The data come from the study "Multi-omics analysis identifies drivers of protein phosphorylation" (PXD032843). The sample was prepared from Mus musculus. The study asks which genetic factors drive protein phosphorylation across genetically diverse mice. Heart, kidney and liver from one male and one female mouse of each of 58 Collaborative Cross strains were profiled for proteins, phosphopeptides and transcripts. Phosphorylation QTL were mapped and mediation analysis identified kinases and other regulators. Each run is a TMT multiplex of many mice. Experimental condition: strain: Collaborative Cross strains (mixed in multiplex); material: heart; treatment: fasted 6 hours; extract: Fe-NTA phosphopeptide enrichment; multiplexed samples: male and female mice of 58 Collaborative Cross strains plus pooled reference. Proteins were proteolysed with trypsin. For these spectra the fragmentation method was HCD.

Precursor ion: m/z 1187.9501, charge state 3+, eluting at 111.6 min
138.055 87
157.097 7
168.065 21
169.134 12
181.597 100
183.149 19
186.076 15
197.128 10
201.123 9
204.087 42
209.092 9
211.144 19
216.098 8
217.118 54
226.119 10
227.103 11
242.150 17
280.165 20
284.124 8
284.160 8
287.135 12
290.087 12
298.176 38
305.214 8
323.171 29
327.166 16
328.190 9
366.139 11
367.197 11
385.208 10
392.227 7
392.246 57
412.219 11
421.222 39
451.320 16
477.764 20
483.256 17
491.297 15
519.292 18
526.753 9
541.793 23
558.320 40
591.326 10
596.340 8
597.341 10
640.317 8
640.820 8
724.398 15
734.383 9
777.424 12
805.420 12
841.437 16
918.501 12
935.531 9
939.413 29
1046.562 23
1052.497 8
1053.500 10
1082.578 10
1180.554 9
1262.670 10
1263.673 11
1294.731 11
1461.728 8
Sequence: (+304.21)-SPS(+79.97)PGELQVLSPLSPLSPEPPGAPVSQALQPT
How sure: highly likely, 90%
Lower-ranked matches: -
PTMs: a TMTpro tag on the N-terminus and phosphorylation on S3
Theoretical neutral mass: 3560.8340 Da
Precursor error: -1.5 ppm
Share of listed intensity explained: 41%
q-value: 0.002
Protein: Synaptopodin 2-like protein (Synpo2l, Q8BWB1)
Location: 92-123
Specificity: one end was not made by the enzyme
Identified fragments: y2 at 217.118 | y13 at 1262.670 | b1 at 392.246 | b6 at 939.413 | b7 at 1052.497 | b8 at 1180.554 | y3-18 at 327.166 | b3-98 at 558.320 | b6-98 at 841.437 | b8-98 at 1082.578 | b10-98 at 1294.731 | b11-18 at 1461.728 | internal PGA at 226.119 | internal LSP-18 at 280.165 | internal PGE at 284.124 | internal PVS at 284.160 | internal SQA at 287.135 | internal LSP at 298.176 | internal PPGA at 323.171 | internal SPLS at 385.208 | internal PVSQ at 412.219 | internal PVSQA at 483.256 | internal PPGAPV at 519.292 | internal PVSQAL at 596.340 | tag ion at 305.214 | b7 isotope at 1053.500 | y13 isotope at 1263.673